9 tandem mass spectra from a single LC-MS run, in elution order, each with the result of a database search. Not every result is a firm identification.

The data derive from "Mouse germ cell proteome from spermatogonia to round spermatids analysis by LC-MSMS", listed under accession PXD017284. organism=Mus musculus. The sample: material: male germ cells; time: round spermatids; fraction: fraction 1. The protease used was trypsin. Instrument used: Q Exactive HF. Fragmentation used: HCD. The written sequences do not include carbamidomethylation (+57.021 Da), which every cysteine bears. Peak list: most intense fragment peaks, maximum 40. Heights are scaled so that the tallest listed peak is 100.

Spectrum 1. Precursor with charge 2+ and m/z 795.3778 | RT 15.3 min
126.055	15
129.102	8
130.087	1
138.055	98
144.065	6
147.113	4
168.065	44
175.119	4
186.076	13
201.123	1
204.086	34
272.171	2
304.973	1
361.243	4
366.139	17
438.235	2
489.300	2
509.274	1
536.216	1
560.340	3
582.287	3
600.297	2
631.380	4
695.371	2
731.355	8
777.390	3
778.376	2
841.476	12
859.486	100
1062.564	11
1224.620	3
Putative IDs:
1) EVAAQT[Glycan:O-HexNAc2Hex2]LK	good
Fragment assignments: 147.113 y1, 361.243 y3, 489.300 y4, 560.340 y5, 631.380 y6, 600.297 b6, 129.102 y1-H2O, 130.087 y1-NH3, 582.287 b6-H2O, 695.371 b7-H2O, 201.123 a2, 138.055 HexNAc fragment, 144.065 HexNAc fragment, 168.065 HexNAc-2H2O, 186.076 HexNAc-H2O, 204.086 HexNAc, 366.139 HexHexNAc, 859.486 Y0, 1062.564 Y1

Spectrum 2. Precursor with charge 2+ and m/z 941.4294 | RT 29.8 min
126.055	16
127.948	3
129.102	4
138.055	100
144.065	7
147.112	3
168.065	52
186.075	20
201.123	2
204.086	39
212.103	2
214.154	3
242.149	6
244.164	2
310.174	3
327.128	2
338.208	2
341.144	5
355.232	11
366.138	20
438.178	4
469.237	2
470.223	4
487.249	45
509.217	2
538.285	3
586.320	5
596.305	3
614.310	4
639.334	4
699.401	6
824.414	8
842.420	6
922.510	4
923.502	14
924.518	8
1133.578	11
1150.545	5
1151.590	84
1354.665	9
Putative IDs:
1) EVVGQT[Glycan:O-HexNAc2Hex2]LDYK	good
Fragment assignments: 147.112 y1, 310.174 y2, 538.285 y4, 639.334 y5, 824.414 y7, 614.310 b6, 842.420 b8, 129.102 y1-H2O, 596.305 b6-H2O, 201.123 a2, 586.320 a6, 138.055 HexNAc fragment, 144.065 HexNAc fragment, 168.065 HexNAc-2H2O, 186.075 HexNAc-H2O, 204.086 HexNAc, 366.138 HexHexNAc, 1151.590 Y0, 1354.665 Y1

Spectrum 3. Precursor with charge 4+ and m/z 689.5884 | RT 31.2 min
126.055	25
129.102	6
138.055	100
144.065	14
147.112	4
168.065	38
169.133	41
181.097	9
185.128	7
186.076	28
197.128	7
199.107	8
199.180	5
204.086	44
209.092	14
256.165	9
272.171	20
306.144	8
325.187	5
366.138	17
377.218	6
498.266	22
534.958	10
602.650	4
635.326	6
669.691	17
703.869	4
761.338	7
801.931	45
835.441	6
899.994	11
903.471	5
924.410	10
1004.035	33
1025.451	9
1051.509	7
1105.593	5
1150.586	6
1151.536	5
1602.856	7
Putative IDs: no confident match

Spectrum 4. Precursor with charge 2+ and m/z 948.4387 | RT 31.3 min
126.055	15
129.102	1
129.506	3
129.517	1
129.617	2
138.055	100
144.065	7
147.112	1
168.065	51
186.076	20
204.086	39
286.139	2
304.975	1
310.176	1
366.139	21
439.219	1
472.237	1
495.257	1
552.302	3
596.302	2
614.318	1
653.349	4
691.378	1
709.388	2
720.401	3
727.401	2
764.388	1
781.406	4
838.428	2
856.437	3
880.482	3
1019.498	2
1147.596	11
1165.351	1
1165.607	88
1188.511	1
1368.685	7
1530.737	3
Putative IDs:
1) EGVVQT[Glycan:O-HexNAc2Hex2]LEYK	good
Fragment assignments: 147.112 y1, 310.176 y2, 439.219 y3, 552.302 y4, 653.349 y5, 781.406 y6, 880.482 y7, 286.139 b3, 614.318 b6, 727.401 b7, 856.437 b8, 1019.498 b9, 129.102 y1-H2O, 764.388 y6-NH3, 495.257 b5-H2O, 596.302 b6-H2O, 709.388 b7-H2O, 838.428 b8-H2O, 138.055 HexNAc fragment, 144.065 HexNAc fragment, 168.065 HexNAc-2H2O, 186.076 HexNAc-H2O, 204.086 HexNAc, 366.139 HexHexNAc, 1165.607 Y0, 1368.685 Y1, 472.237 internal QTLE

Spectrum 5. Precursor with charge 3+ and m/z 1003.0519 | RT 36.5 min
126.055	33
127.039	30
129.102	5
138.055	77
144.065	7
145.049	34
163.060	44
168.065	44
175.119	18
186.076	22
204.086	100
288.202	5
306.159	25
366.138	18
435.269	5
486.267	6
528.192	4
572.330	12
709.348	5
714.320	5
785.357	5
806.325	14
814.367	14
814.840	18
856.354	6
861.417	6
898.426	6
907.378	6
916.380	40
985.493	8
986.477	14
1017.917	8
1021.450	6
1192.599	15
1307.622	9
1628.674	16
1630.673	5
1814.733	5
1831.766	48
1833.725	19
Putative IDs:
1) DSGFSN[Glycan:HexNAc2Hex6]CSSDHFLR	good
Fragment assignments: 175.119 y1, 288.202 y2, 435.269 y3, 572.330 y4, 861.417 y7, 1021.450 y8, 138.055 HexNAc fragment, 144.065 HexNAc fragment, 168.065 HexNAc-2H2O, 186.076 HexNAc-H2O, 204.086 HexNAc, 366.138 HexHexNAc, 528.192 Hex2HexNAc, 814.840 Y0^2, 916.380 Y1^2, 1017.917 Y2^2, 1628.674 Y0, 1831.766 Y1

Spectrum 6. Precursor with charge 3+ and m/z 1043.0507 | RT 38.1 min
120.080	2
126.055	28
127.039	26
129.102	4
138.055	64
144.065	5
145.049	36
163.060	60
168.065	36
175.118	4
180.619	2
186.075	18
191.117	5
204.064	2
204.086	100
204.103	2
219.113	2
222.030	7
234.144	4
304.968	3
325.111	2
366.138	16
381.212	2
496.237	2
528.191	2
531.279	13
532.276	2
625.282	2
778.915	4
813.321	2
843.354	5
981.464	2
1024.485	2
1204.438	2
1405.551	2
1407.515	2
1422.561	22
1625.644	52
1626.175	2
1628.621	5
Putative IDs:
1) AFSN[Glycan:HexNAc2Hex8]CSMEDFSK with an M+2 precursor	good
Fragment assignments: 234.144 y2, 381.212 y3, 496.237 y4, 625.282 y5, 843.354 y7, 219.113 b2, 129.102 y1-H2O, 191.117 a2, 138.055 HexNAc fragment, 144.065 HexNAc fragment, 168.065 HexNAc-2H2O, 186.075 HexNAc-H2O, 204.086 HexNAc, 366.138 HexHexNAc, 528.191 Hex2HexNAc, 813.321 Y1^2, 1422.561 Y0, 1625.644 Y1, 120.080 Imm-F

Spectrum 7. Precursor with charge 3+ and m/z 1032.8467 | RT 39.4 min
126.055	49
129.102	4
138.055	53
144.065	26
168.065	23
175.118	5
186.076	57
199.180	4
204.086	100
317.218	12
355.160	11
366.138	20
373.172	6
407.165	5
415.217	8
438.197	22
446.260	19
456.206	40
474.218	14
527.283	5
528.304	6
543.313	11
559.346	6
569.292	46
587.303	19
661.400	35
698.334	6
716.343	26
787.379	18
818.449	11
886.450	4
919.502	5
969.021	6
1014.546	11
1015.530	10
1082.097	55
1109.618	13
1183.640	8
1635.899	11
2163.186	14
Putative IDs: unidentified

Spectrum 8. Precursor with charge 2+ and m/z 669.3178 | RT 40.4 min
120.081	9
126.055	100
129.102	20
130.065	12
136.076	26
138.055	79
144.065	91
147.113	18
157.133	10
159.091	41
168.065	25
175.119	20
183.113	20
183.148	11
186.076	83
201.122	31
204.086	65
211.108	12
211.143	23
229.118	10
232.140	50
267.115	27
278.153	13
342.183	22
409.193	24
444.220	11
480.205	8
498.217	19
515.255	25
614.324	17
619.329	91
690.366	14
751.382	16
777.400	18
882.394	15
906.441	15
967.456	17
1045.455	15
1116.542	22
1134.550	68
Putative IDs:
1) EVES[Glycan:O-HexNAc1]APLMMK	good
Fragment assignments: 147.113 y1, 278.153 y2, 409.193 y3, 619.329 y5, 690.366 y6, 777.400 y7, 906.441 y8, 229.118 b2, 129.102 y1-H2O, 211.108 b2-H2O, 498.217 b5-H2O, 201.122 a2, 138.055 HexNAc fragment, 144.065 HexNAc fragment, 168.065 HexNAc-2H2O, 186.076 HexNAc-H2O, 204.086 HexNAc, 1134.550 Y0, 183.148 internal PL-CO, 211.143 internal PL, 342.183 internal PLM

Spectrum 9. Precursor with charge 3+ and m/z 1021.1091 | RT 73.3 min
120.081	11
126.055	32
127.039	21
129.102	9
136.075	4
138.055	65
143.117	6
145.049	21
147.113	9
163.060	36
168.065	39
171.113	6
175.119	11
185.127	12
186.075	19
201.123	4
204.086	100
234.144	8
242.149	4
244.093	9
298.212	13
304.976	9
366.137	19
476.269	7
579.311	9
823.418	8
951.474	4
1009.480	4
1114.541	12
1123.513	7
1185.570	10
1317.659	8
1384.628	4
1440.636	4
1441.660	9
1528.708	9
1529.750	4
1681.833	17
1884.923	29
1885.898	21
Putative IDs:
1) ALLFN[Glycan:HexNAc2Hex6]NSDEVADFVK with an M+1 precursor	good
Fragment assignments: 147.113 y1, 579.311 y5, 1009.480 y9, 1123.513 y10, 1384.628 y12, 185.127 b2, 298.212 b3, 129.102 y1-H2O, 138.055 HexNAc fragment, 168.065 HexNAc-2H2O, 186.075 HexNAc-H2O, 204.086 HexNAc, 366.137 HexHexNAc, 1681.833 Y0, 1884.923 Y1, 143.117 internal VA-CO, 171.113 internal VA, 120.081 Imm-F